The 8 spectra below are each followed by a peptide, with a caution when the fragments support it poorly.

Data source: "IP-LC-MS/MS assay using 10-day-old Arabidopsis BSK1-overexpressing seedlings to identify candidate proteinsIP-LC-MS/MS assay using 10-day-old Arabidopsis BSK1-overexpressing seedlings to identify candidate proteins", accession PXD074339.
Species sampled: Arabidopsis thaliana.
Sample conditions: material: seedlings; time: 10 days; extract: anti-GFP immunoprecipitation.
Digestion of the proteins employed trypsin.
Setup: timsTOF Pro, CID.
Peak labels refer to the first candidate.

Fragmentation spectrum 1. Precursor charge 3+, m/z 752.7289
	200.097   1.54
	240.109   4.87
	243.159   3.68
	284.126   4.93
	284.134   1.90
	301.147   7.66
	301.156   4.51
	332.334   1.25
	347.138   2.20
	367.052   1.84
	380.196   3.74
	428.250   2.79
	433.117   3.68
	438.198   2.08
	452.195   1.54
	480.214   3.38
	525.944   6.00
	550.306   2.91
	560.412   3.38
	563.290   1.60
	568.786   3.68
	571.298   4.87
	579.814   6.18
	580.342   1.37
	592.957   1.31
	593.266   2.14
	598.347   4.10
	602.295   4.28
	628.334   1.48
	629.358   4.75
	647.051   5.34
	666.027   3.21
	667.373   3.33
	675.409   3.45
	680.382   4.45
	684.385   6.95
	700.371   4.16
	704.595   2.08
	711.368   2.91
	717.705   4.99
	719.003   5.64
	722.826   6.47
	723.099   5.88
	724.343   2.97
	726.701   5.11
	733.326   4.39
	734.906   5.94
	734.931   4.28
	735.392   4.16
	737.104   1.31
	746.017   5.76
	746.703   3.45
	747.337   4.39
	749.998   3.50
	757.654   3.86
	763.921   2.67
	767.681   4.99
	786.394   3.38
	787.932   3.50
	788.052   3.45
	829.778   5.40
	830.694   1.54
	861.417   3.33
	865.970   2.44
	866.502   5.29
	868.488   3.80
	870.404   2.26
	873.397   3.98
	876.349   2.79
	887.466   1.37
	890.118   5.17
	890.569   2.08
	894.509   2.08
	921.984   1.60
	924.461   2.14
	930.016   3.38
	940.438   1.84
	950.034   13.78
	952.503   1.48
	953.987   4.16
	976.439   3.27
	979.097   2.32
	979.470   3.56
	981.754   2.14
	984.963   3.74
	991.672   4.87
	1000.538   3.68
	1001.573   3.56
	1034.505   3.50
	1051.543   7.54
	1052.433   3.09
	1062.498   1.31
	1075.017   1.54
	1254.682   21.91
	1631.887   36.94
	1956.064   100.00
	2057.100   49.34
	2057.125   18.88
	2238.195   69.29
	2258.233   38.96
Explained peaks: 550.306 is y4, 1254.682 is y10, 684.385 is y11++ +I, 734.906 is y12++ +T, 1631.887 is y13 +Y, 865.970 is y14++ +V, 930.016 is y15++ +Q, 1956.064 is y16 +P, 2057.100 is y17 +T, 301.147 is b3 +AQT, 284.126 is b3-NH3, 380.196 is b4-H2O, 953.987 is b17-H2O++
Possible peptides:
1. AQTPQVYTIPPPREQMSK(+57.02)K | 20%
2. AQTPQVYTIPPPREQM(+57.02)SKK | 15%

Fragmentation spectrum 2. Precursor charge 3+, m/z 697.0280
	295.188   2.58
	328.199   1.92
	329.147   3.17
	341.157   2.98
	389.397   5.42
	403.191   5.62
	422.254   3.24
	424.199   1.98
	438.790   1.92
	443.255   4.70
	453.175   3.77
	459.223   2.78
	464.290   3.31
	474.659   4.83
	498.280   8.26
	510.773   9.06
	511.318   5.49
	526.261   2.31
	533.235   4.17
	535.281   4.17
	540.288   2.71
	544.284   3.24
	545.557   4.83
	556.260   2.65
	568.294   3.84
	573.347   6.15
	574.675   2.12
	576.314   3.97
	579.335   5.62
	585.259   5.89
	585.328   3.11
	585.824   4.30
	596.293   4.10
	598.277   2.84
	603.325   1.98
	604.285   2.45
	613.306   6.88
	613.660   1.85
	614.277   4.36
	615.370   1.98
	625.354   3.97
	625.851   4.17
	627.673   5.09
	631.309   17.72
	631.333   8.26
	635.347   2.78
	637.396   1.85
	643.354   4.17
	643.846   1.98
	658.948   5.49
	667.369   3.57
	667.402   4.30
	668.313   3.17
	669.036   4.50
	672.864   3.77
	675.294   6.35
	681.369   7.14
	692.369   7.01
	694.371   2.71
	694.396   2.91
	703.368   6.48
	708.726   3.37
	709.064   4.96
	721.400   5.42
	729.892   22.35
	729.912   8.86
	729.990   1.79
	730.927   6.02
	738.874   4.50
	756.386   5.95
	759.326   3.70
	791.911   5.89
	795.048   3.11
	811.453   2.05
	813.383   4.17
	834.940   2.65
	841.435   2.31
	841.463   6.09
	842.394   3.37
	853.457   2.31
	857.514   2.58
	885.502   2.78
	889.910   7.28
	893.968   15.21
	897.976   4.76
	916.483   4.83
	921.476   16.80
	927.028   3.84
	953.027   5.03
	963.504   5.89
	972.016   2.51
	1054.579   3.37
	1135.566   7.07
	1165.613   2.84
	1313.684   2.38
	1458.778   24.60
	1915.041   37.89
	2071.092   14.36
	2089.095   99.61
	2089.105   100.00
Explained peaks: 498.280 is y4, 692.369 is y5 +H(+57.02), 921.476 is y7 +TQ, 510.773 is y8++ +V, 1135.566 is y9 +D, 568.294 is y9++, 681.369 is y11++ +LI, 1458.778 is y12 +P, 729.892 is y12++, 893.968 is y15++ +DNV, 1915.041 is y16 +K, 631.309 is b6, 841.435 is b8 +PL, 535.281 is b10++ +ID, 635.347 is b12++ +VT, 672.864 is y11-NH3++, 613.306 is b6-H2O, 614.277 is b6-NH3, 576.314 is b11-NH3++, 2089.095 is parent, 329.147 is internal-DNV, 424.199 is internal-TQH(+57.02)
Possible peptides:
1. SSKDNVPLIDVTQH(+57.02)GFFK | 70%

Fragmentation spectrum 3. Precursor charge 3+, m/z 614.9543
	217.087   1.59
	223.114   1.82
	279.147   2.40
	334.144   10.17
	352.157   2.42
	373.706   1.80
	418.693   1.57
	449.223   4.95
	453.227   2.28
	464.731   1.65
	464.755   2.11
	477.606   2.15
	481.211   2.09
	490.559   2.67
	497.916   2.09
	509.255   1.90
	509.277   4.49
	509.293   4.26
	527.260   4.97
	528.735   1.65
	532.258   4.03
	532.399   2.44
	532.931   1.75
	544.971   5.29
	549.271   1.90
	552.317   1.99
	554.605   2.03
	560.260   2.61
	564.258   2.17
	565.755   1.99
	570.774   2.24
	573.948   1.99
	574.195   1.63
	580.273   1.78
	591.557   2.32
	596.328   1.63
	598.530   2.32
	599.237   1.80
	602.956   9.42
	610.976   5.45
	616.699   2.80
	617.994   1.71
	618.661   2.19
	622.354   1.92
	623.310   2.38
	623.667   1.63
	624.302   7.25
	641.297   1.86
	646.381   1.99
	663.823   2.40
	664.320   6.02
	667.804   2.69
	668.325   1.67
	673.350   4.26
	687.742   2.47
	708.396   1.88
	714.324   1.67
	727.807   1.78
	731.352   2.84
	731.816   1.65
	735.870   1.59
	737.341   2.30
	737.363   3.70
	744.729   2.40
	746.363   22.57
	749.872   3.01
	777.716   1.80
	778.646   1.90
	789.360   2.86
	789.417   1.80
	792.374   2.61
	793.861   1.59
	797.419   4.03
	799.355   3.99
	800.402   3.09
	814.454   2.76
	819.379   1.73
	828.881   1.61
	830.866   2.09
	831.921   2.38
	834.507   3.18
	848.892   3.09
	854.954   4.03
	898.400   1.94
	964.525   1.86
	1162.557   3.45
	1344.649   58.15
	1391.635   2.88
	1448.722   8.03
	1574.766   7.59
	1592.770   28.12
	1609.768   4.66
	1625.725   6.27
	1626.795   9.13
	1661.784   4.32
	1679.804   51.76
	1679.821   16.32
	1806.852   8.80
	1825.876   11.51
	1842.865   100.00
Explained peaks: 509.277 is y5, 624.302 is y6 +D, 527.260 is y10++, 1344.649 is y12 +PH(+57.02), 746.363 is y13++ +F, 1592.770 is y14 +T, 1679.804 is y15 +S, 352.157 is b3 +YST, 1162.557 is b9, 667.804 is b11++ +GD, 1625.725 is b14 +YGA, 848.892 is b15++ +A, 663.823 is y12-H2O++, 664.320 is y12-NH3++, 737.363 is y13-H2O++, 1574.766 is y14-H2O, 1661.784 is y15-H2O, 334.144 is b3-H2O, 481.211 is b4-H2O, 464.731 is b7-H2O++, 223.114 is a2, 1842.865 is parent
Possible peptides:
1. YSTFPH(+57.02)RSEGDYGAAK | 65%

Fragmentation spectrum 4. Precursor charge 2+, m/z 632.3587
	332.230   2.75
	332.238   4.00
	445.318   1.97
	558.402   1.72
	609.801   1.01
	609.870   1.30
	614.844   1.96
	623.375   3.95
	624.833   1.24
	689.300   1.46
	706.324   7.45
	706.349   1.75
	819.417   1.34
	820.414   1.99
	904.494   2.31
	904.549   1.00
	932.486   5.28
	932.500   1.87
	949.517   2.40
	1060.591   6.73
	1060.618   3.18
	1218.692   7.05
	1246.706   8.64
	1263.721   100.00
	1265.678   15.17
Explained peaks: 332.230 is y2 +KK(+57.02), 445.318 is y3 +I, 558.402 is y4 +L, 706.324 is b6, 819.417 is b7 +L, 932.486 is b8 +I, 1060.591 is b9 +K, 689.300 is b6-NH3, 904.494 is a8, 1263.721 is parent
Possible peptides:
1. YREAADLIKK(+57.02) | 25%
2. YREAADLIK(+57.02)K | 15%

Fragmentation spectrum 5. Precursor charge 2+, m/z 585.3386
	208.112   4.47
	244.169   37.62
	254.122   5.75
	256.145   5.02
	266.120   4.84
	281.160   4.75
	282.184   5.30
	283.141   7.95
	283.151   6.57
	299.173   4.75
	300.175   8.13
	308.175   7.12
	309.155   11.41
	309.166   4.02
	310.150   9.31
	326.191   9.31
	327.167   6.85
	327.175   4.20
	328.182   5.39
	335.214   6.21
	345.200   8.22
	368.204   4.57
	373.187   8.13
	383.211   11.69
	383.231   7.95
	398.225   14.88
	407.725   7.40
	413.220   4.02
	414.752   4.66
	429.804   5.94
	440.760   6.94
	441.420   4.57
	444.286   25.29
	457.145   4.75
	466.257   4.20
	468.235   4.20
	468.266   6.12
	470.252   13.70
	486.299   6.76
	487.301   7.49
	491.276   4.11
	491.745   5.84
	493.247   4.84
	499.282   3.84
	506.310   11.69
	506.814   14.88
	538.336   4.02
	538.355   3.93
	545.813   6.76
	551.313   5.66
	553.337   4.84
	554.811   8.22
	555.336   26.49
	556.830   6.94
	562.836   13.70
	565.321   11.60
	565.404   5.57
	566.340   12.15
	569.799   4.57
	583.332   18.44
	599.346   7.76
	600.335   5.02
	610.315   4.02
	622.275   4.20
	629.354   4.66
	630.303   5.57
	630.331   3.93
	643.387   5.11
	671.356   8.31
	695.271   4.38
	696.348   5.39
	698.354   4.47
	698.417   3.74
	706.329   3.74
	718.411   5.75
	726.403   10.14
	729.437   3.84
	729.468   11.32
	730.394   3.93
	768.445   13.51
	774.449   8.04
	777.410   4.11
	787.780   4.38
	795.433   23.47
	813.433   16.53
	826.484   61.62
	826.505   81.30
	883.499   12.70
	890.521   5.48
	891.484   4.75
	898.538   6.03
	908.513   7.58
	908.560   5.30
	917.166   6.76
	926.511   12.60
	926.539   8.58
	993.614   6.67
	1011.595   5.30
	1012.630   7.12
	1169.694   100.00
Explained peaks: 244.169 is y2 +PK, 444.286 is y4 +SL, 729.437 is y6 +WV, 826.484 is y7 +P, 1011.595 is y8 +K(+57.02), 506.310 is y8++, 556.830 is y9++ +T, 726.403 is b6, 813.433 is b7 +S, 926.511 is b8 +L, 993.614 is y8-H2O, 326.191 is b3-H2O, 327.167 is b3-NH3, 610.315 is b5-NH3, 795.433 is b7-H2O, 908.513 is b8-H2O, 383.211 is internal-PWV, 583.332 is internal-PWVSL, 506.814 is y8++ M+1
Possible peptides:
1. GTK(+57.02)PWVSLPK | 75%

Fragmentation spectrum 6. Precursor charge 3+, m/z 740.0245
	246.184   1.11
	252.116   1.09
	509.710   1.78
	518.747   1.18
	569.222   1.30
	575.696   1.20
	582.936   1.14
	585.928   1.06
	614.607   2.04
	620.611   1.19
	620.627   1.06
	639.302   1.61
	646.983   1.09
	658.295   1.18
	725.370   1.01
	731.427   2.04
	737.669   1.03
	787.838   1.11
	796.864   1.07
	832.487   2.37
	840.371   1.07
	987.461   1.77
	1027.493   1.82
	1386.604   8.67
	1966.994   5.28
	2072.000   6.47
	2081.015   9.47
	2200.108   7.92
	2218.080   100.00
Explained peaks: 246.184 is y2 +VK, 731.427 is y7, 832.487 is y8 +T, 1966.994 is y17, 2081.015 is y18 +N, 252.116 is b2 +HN, 1386.604 is b11, 787.838 is b13++ +TS, 2072.000 is b18, 1027.493 is b18-H2O++, 2218.080 is parent
Possible peptides:
1. HNSYTC(+57.02)EATH(+57.02)KTSTSPIVK | 15%
2. HNSYTC(+57.02)EATHK(+57.02)TSTSPIVK | 15%
3. HNSYTC(+57.02)E(+57.02)ATHKTSTSPIVK | 5%

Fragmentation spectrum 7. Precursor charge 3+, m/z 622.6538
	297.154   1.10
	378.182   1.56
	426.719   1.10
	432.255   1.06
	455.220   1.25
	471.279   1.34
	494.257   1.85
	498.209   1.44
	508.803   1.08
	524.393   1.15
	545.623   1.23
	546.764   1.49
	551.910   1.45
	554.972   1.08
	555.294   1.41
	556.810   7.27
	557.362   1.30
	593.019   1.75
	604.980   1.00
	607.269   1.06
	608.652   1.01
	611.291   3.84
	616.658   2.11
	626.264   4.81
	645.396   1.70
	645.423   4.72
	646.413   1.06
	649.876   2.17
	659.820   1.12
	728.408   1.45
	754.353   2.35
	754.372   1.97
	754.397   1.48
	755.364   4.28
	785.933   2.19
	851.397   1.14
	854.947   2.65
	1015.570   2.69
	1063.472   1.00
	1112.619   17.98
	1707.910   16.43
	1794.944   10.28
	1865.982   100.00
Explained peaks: -
Possible peptides: not identified

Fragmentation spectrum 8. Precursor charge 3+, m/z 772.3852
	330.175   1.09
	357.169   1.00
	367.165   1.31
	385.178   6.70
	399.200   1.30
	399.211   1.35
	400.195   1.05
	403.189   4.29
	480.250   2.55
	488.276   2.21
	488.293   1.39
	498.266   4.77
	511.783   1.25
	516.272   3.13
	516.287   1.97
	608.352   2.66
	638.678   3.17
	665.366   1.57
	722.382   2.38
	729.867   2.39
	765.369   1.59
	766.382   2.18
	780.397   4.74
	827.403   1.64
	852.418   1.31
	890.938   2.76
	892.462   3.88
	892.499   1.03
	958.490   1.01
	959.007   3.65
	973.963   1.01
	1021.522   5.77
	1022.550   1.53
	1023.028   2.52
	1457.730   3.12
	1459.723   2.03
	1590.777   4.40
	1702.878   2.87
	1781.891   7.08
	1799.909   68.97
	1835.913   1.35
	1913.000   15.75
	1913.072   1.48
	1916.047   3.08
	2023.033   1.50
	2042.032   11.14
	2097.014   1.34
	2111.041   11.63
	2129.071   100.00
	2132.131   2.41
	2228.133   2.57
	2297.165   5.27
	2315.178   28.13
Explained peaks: 480.250 is y3 +E(+57.02)FK, 608.352 is y4 +K, 665.366 is y5 +G, 892.499 is y7 +LN, 729.867 is y11++, 1799.909 is y14 +PIM, 1913.000 is y15 +L, 2042.032 is y16 +E, 1021.522 is y16++, 2129.071 is y17 +S, 2228.133 is y18 +V, 403.189 is b4, 516.272 is b5 +L, 1835.913 is b16, 1781.891 is y14-H2O, 2111.041 is y17-H2O, 385.178 is b4-H2O, 498.266 is b5-H2O, 488.276 is a5, 2315.178 is parent
Possible peptides:
1. SVSELPIMHQDWLNGKE(+57.02)FK | 55%
2. SVSELPIMHQDWLNGKEFK(+57.02) | 10%
3. SVSELPIMHQDWLNGK(+57.02)EFK | 5%